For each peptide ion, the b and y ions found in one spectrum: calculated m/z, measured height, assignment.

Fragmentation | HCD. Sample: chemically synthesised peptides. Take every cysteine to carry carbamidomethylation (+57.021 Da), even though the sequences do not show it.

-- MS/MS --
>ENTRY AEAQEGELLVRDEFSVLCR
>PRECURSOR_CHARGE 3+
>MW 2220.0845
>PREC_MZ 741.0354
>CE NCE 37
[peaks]
175.119 <26.0> y1,
201.087 <99.0> b2,
272.124 <16.0> b3,
335.150 <7.0> y2,
400.183 <3.0> b4,
448.234 <10.0> y3,
529.225 <1.0> b5,
547.302 <6.0> y4,
591.290 <14.0> y9 2+,
634.334 <13.0> y5,
640.824 <17.0> y10 2+,
697.366 <23.0> y11 2+,
753.909 <42.0> y12 2+,
781.403 <16.0> y6,
818.430 <11.0> y13 2+,
846.941 <100.0> y14 2+,
910.445 <15.0> y7,
911.462 <93.0> y15 2+,
975.491 <26.0> y16 2+,
1011.010 <55.0> y17 2+,
1025.472 <13.0> y8,
1075.531 <3.0> y18 2+

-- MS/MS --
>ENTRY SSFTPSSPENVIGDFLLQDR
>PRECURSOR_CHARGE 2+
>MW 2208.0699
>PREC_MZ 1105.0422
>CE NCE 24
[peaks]
175.071 <1.0> b2,
175.119 <5.1> y1,
290.146 <7.1> y2,
322.140 <7.1> b3,
418.204 <13.1> y3,
423.187 <26.3> b4,
520.240 <2.0> b5,
531.289 <12.1> y4,
607.272 <3.0> b6,
644.373 <7.1> y5,
694.304 <13.1> b7,
758.394 <4.0> y13 2+,
791.441 <8.1> y6,
801.910 <4.0> y14 2+,
893.952 <100.0> y16 2+,
906.468 <5.1> y7,
920.400 <2.0> b9,
944.476 <20.2> y17 2+,
963.489 <32.3> y8,
1018.010 <5.1> y18 2+,
1034.443 <2.0> b10,
1076.573 <23.2> y9,
1133.511 <9.1> b11,
1175.642 <5.1> y10,
1246.595 <7.1> b12,
1289.685 <6.1> y11,
1303.616 <1.0> b13,
1418.643 <1.0> b14,
1515.780 <35.4> y13,
1602.812 <6.1> y14,
1678.796 <2.0> b16,
1689.844 <2.0> y15,
1786.897 <20.2> y16,
1791.880 <1.0> b17

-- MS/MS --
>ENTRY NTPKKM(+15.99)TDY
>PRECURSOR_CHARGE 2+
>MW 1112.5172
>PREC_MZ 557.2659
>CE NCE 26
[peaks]
182.081 <29.0> y1,
216.098 <46.0> b2,
297.108 <4.0> y2,
398.156 <2.0> y3,
401.194 <1.0> y6 2+,
409.215 <2.0> b7 2+,
449.721 <100.0> y7 2+,
466.729 <61.0> b8 2+,
500.244 <21.0> y8 2+,
569.341 <3.0> b5,
673.286 <6.0> y5,
716.376 <3.0> b6,
801.381 <4.0> y6,
817.424 <3.0> b7,
898.434 <93.0> y7,
999.482 <1.0> y8

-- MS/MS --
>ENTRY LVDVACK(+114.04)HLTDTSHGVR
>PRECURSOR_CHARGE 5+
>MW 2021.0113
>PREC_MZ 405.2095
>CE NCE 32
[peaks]
175.119 <35.0> y1,
213.160 <19.0> b2,
234.638 <69.0> y4 2+,
274.187 <7.0> y2,
278.154 <21.0> y5 2+,
328.187 <16.0> b3,
328.677 <40.0> y6 2+,
331.209 <92.0> y3,
374.860 <9.0> y10 3+,
386.191 <19.0> y7 2+,
436.715 <32.0> y8 2+,
468.268 <55.0> y4,
489.914 <29.0> b12 3+,
493.257 <23.0> y9 2+,
508.916 <13.0> y12 3+,
532.595 <28.0> y13 3+,
555.300 <44.0> y5,
561.786 <59.0> y10 2+,
656.347 <71.0> y6,
682.855 <28.0> y11 2+,
734.367 <18.0> b12 2+,
762.870 <18.0> y12 2+,
771.374 <63.0> y7,
798.389 <33.0> y13 2+,
872.422 <100.0> y8,
985.506 <58.0> y9,
1122.565 <29.0> y10

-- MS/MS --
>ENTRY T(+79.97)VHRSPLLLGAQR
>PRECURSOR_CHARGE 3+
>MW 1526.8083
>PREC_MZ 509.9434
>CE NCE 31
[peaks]
175.119 <7.0> y1,
272.664 <8.0> y5 2+,
303.178 <3.0> y2,
374.215 <9.0> y3,
379.671 <2.0> b6 2+,
431.236 <100.0> y4,
434.274 <2.0> y8 2+,
436.213 <3.0> b7 2+,
492.755 <1.0> b8 2+,
544.320 <75.0> y5,
555.841 <13.0> y10 2+,
624.370 <40.0> y11 2+,
657.404 <32.0> y6,
673.904 <15.0> y12 2+,
770.488 <4.0> y7,
867.541 <3.0> y8,
954.573 <2.0> y9

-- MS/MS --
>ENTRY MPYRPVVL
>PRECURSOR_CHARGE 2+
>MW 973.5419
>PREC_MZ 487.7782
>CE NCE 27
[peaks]
132.102 <19.0> y1,
229.101 <3.0> b2,
231.170 <11.0> y2,
323.163 <2.0> b5 2+,
372.697 <14.0> b6 2+,
392.164 <2.0> b3,
422.258 <54.0> y7 2+,
427.292 <2.0> y4,
548.265 <4.0> b4,
583.393 <5.0> y5,
744.386 <33.0> b6,
746.456 <33.0> y6,
843.509 <100.0> y7

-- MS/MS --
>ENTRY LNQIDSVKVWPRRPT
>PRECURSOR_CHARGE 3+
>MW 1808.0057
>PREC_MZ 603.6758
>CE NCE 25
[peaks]
228.134 <29.8> b2,
356.193 <31.9> b3,
406.730 <4.3> y6 2+,
456.264 <4.3> y7 2+,
469.277 <4.3> b4,
520.312 <4.3> y8 2+,
569.846 <2.1> y9 2+,
592.327 <19.2> b10 2+,
613.362 <23.4> y10 2+,
670.875 <100.0> y11 2+,
727.417 <93.6> y12 2+,
791.447 <100.0> y13 2+,
848.468 <29.8> y14 2+